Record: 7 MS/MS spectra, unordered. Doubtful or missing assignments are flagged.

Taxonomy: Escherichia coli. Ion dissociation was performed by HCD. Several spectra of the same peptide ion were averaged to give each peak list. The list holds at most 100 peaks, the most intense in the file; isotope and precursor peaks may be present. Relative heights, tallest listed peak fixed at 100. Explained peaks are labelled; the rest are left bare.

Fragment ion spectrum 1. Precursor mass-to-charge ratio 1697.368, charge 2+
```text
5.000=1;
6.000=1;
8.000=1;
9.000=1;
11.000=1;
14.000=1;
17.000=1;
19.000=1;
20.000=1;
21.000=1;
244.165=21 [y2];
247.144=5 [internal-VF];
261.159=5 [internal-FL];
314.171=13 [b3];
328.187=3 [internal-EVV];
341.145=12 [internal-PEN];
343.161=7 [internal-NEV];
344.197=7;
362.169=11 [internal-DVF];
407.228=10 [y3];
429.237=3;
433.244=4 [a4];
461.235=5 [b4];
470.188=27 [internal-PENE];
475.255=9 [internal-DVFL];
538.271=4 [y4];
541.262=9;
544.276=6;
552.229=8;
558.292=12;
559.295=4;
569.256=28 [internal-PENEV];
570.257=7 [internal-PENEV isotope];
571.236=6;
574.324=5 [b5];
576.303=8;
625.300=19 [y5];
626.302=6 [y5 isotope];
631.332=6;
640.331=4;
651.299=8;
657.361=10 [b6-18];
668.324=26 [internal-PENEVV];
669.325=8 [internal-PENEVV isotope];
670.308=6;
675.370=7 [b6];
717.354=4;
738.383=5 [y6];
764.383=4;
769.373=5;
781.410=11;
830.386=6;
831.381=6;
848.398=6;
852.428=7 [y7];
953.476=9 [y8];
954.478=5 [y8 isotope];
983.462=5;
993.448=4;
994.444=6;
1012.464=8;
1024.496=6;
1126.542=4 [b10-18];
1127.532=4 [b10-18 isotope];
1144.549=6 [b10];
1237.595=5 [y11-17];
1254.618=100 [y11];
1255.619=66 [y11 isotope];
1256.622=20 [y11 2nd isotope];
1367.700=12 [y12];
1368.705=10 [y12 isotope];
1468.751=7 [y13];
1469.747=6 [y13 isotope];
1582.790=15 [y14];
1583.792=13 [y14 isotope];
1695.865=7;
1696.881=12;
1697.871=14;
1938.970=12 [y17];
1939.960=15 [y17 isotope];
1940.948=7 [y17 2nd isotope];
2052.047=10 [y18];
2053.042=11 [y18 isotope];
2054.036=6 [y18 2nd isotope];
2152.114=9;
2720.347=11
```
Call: VDVFLTPENEVVINEINTLPGFTNISMYPK 99%

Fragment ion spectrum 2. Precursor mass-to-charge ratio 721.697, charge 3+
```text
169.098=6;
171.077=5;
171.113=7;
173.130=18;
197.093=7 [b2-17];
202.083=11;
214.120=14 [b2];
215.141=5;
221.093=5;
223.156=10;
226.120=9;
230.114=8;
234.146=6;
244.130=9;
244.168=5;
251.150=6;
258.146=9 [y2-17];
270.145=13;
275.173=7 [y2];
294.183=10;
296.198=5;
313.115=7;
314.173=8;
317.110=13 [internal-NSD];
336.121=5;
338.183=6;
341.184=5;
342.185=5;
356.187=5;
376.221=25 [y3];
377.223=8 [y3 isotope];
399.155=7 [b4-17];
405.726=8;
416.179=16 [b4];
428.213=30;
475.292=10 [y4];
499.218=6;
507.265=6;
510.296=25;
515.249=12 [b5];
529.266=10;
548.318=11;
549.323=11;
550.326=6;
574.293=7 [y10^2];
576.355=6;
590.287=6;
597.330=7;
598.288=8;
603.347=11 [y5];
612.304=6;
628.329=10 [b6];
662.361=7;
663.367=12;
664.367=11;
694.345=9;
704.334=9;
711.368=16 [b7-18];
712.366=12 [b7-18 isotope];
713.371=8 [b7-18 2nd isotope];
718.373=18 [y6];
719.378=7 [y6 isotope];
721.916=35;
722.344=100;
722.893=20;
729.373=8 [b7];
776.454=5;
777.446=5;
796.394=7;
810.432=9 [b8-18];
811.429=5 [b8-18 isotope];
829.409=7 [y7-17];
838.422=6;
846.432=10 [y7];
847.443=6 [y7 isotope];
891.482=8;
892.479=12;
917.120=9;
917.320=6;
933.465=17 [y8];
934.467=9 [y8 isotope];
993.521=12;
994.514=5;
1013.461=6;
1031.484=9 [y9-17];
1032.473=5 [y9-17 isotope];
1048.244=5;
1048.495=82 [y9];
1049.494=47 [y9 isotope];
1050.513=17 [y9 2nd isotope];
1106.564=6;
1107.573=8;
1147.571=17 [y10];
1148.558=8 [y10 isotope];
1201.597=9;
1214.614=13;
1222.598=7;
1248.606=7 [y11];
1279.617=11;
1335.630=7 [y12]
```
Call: VNSDVLTVSTVN[+0.9840]SQDQVTQK 99%

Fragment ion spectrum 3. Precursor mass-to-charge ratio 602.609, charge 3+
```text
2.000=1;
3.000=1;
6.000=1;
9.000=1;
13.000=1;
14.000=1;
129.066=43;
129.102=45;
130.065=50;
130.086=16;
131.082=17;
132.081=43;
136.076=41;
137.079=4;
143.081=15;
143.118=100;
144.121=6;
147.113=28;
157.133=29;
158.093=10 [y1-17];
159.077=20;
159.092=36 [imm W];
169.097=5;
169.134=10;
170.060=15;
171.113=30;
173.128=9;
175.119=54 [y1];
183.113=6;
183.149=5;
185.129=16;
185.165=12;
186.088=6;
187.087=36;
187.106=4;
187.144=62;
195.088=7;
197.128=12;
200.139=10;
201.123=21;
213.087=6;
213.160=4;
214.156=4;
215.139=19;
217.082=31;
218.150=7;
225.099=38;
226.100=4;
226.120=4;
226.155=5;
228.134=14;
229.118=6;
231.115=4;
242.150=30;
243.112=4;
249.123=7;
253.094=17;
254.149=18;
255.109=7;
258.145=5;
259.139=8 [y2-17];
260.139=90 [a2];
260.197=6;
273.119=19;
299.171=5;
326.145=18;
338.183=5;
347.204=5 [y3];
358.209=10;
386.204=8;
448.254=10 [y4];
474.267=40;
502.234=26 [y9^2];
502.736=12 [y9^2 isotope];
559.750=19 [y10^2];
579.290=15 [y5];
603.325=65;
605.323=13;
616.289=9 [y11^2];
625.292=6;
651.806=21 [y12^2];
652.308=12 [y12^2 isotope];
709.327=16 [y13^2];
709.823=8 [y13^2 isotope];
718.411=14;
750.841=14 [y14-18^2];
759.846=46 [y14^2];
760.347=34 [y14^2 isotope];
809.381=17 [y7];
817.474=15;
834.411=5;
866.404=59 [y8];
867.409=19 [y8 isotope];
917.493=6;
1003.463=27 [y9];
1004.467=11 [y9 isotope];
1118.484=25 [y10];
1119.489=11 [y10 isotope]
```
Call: TWTDAIDHGTEMTATR 99%

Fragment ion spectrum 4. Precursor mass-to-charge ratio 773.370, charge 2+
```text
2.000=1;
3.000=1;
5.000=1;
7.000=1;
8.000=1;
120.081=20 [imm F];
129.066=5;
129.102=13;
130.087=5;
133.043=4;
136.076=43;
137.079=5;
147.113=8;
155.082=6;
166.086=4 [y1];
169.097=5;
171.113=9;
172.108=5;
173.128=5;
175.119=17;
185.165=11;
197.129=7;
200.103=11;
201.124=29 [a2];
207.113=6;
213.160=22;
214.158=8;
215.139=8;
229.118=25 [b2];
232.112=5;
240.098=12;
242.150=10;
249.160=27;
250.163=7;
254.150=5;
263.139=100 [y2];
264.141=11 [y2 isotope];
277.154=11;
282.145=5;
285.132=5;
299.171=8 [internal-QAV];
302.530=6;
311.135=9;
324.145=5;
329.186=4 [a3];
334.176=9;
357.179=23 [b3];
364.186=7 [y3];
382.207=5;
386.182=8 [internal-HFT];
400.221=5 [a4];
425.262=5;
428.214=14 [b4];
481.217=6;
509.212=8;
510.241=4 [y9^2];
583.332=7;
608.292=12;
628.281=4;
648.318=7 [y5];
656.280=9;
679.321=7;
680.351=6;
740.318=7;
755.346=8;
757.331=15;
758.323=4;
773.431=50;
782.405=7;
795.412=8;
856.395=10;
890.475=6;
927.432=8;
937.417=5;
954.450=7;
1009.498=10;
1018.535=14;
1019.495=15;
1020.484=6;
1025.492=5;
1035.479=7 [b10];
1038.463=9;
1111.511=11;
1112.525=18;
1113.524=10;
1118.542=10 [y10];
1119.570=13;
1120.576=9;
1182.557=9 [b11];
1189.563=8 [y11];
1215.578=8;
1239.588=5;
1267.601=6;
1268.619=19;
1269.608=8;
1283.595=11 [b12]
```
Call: VEQAVNDAAHFTPF 99%

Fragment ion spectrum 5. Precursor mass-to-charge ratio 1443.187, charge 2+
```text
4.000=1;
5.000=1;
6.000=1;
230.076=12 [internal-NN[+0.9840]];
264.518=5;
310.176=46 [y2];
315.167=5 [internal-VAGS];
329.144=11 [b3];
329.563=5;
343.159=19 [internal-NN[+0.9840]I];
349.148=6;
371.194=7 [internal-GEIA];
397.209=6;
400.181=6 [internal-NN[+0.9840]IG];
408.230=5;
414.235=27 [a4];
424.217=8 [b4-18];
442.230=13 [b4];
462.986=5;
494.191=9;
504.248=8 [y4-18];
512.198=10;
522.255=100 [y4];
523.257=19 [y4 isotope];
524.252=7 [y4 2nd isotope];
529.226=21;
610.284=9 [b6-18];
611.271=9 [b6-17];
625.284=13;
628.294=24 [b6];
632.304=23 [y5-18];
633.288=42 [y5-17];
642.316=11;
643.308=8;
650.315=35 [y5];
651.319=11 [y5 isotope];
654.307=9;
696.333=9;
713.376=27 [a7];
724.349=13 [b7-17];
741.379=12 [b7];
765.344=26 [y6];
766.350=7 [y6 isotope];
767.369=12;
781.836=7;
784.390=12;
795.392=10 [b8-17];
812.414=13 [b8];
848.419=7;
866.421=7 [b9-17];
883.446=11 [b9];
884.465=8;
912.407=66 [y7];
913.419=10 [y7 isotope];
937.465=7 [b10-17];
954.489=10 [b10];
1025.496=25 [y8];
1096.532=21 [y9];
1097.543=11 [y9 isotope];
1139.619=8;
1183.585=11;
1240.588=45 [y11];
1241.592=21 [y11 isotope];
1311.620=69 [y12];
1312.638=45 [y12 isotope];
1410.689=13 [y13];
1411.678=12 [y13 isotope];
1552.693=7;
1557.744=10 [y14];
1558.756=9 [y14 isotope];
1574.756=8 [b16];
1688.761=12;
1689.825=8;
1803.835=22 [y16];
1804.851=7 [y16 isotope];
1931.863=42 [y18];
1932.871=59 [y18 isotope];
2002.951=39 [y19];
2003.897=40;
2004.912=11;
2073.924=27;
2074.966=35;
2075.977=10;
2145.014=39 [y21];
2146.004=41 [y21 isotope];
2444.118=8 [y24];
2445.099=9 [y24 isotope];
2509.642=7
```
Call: VNN[+0.9840]IGEIAAAGADMFVAGSAIFDQPDYK 50%; else VN[+0.9840]NIGEIAAAGADMFVAGSAIFDQPDYK 45%
Localization is not certain.

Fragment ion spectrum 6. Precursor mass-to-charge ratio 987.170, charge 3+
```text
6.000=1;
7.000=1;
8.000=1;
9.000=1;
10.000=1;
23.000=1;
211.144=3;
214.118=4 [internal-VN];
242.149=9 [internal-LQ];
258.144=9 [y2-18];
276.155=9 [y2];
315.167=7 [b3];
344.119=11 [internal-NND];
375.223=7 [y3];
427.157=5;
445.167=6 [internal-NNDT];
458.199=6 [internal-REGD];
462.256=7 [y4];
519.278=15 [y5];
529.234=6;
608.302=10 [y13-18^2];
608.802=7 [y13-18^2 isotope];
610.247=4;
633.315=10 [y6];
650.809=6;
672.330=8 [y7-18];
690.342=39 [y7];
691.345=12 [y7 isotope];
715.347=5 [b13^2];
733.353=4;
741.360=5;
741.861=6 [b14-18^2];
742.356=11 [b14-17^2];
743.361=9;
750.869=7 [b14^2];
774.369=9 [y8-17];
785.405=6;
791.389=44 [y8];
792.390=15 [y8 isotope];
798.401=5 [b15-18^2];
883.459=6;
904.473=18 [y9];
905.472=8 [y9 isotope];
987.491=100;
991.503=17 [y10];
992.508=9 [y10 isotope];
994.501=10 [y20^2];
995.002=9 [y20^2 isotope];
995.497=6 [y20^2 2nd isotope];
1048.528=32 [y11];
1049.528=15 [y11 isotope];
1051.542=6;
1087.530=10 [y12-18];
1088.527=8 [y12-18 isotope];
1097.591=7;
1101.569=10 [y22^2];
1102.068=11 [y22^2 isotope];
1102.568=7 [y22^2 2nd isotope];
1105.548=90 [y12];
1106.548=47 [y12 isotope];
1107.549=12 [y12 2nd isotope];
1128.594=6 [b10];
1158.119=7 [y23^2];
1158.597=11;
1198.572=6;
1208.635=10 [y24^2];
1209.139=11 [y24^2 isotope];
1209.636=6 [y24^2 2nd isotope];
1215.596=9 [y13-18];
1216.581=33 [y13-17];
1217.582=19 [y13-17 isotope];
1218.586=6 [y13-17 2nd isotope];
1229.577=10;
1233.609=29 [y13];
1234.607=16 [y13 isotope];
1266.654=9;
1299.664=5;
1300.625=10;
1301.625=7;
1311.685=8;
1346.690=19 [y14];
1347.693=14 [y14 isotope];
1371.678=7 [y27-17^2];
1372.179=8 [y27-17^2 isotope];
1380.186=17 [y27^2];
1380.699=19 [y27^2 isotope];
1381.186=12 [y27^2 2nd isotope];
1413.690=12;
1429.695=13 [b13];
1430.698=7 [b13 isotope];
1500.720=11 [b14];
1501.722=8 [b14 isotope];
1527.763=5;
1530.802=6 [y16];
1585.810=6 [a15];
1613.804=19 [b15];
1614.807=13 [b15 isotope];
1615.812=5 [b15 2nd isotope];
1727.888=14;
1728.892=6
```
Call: TVNNDTLTIREGDALLQGGSLTGNGSVEK 99%

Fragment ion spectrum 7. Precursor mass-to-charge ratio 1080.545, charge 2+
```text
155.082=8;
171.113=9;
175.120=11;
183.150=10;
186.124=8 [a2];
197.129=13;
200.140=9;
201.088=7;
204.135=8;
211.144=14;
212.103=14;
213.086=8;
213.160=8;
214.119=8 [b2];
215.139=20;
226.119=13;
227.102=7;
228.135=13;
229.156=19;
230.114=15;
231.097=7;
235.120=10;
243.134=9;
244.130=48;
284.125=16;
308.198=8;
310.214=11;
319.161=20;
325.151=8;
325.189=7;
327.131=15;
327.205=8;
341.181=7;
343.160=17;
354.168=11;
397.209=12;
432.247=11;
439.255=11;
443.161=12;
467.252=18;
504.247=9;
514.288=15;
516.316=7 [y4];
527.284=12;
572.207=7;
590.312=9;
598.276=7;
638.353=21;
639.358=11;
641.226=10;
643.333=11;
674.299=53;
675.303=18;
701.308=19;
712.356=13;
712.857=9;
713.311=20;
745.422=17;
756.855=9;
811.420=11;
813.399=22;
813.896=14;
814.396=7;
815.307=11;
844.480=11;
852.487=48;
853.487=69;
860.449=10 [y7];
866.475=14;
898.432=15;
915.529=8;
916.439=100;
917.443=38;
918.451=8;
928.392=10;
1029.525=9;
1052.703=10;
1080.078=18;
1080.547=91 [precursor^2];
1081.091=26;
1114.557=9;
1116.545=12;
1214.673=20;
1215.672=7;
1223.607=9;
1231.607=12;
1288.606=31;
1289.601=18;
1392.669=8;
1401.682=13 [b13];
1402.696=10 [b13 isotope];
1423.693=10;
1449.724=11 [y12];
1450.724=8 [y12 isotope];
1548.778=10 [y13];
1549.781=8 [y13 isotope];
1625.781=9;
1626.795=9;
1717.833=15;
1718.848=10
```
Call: VNDPSVVFDDIVTNEQIQK 90%